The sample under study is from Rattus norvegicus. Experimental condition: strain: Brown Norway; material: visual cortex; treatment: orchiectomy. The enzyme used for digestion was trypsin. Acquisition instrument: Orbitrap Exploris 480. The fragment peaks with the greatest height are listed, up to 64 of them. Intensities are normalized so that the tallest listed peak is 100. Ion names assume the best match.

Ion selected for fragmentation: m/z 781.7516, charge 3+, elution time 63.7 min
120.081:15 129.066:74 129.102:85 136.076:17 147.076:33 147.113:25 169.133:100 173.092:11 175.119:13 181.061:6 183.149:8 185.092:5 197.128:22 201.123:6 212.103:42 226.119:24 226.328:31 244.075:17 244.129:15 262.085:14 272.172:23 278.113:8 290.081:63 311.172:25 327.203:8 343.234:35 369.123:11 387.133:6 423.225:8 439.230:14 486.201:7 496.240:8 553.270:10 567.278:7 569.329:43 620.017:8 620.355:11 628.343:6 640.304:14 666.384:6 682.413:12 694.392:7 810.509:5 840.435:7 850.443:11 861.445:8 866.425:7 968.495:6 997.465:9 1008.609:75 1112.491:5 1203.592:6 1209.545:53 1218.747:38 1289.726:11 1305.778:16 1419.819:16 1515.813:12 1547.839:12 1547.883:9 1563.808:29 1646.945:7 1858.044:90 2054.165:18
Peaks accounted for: 147.113 y1 +K, 343.234 y3 +PV, 569.329 y5 +PE, 682.413 y6 +L, 810.509 y7 +K, 1008.609 y9 +PT, 1218.747 y11 +PI, 1305.778 y12 +S, 1419.819 y13 +N, 1547.883 y14 +Q, 1646.945 y15 +V, 1858.044 y17 +PN, 2054.165 y19 +PV, 290.081 b2 +EC(+57.02), 387.133 b3 +P, 486.201 b4 +V, 129.102 y1-H2O, 369.123 b3-H2O, 262.085 a2, 311.172 int(VPN), 327.203 int(PTK), 423.225 int(PEPV), 439.230 int(PNVQ), 553.270 int(PNVQN), 640.304 int(PNVQNS), 666.384 int(PTKLPE)
Top hit: EC(+57.02)PVPNVQNSPIPTKLPEPVK
Match confidence: almost certain, 99%
Formula: C104H171N27O32S
Precursor mass error: +1.1 ppm
Explained intensity: 49%
Backbone bonds with an ion: 14 of 20
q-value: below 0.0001
Precursor neutral mass: 2342.233 Da
Order not shown by the fragments: E1-C2, P5-N6, P11-I12, P13-T14, P17-E18, P19-V20